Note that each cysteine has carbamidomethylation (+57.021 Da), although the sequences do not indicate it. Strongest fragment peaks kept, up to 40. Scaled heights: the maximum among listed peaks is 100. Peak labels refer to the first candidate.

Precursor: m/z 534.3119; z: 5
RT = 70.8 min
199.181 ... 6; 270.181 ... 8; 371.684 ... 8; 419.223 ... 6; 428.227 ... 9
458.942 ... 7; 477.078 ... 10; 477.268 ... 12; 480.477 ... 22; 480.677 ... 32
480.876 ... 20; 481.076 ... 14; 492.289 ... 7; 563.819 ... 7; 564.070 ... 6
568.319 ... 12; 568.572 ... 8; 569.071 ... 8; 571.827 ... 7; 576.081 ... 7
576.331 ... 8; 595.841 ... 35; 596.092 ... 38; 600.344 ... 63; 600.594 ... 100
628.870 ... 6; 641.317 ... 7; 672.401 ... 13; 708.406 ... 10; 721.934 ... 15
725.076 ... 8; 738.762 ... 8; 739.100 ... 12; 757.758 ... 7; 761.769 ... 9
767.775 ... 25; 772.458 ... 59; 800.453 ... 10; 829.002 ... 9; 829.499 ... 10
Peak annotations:
* 672.401 = y11++
* 721.934 = y12++ +V
* 772.458 = y13++ +T
* 829.002 = y14++ +I
* 738.762 = y18+++
* 767.775 = y19+++ +S
* 480.477 = y20^5 +P
* 270.181 = b2 +[Carbamyl]-LL
* 641.317 = int PSYRH
* 480.677 = y20^5 isotope
* 480.876 = y20^5 2nd isotope
* 481.076 = y20^5 3rd isotope
* 739.100 = y18+++ isotope
* 829.499 = y14++ isotope
Peptide call: [Carbamyl]-LLPSYRHTITVSCLRAIRVLQK
Confidence in the match: highly likely, 90%
Competing matches: none in contention
Precursor error: +2.4 ppm
Explained intensity: 38%
Precursor neutral mass: 2666.523 Da
Residues whose order the peaks leave open: L1-L2, Y5-T8, S12-K22

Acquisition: Taxon: Homo sapiens. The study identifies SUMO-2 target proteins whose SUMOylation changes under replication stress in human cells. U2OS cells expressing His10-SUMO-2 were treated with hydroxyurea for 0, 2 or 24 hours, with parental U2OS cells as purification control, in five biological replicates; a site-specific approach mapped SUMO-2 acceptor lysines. Sample details: strain: U2OS; treatment: untreated; time: 0 h; extract: His10-SUMO-2 conjugate purification (denaturing). Digestion of the proteins employed trypsin. How were the ions fragmented? By HCD.